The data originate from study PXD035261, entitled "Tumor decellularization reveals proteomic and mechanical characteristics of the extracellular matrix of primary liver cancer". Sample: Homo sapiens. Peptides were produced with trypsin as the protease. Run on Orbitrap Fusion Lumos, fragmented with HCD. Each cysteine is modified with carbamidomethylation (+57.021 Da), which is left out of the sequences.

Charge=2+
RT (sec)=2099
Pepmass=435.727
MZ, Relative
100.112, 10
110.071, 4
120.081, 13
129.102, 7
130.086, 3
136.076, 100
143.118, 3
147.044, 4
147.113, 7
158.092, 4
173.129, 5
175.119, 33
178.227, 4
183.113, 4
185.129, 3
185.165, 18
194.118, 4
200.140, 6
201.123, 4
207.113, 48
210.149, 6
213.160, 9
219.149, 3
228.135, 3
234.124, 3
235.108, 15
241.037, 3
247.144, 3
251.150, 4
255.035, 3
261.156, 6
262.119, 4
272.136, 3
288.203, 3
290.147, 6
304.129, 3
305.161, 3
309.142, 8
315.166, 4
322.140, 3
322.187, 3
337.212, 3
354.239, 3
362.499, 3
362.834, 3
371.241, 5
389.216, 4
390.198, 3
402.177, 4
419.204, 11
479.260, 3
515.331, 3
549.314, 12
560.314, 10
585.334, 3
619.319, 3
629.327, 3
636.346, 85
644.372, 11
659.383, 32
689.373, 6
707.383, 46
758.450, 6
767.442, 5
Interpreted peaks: {"175.12": "y1 +R", "322.19": "y2 +F", "549.31": "y4 +LN", "636.35": "y5 +S", "707.38": "y6 +A", "235.11": "b2 +YA", "322.14": "b3 +S", "158.09": "y1-NH3", "305.16": "y2-NH3", "419.20": "y3-NH3", "619.32": "y5-NH3", "689.37": "y6-H2O", "304.13": "b3-H2O", "207.11": "a2", "173.13": "int SL-CO", "183.11": "int SL-H2O", "200.14": "int LN-CO", "201.12": "int SL", "228.14": "int LN", "234.12": "int NF-CO", "262.12": "int NF", "315.17": "int SLN", "120.08": "imm. F", "136.08": "imm. Y"}
Proposed peptide: YASLNFR, 0.98
Intensity explained: 65%
Bond coverage: 5 of 6
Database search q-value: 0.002
Protein: Fatty acid synthase (FASN, P49327)
Location: 1568-1574
Precursor neutral mass: 869.439 Da
Cleavage: one end was not made by the enzyme
Order not shown by the fragments: L4-N5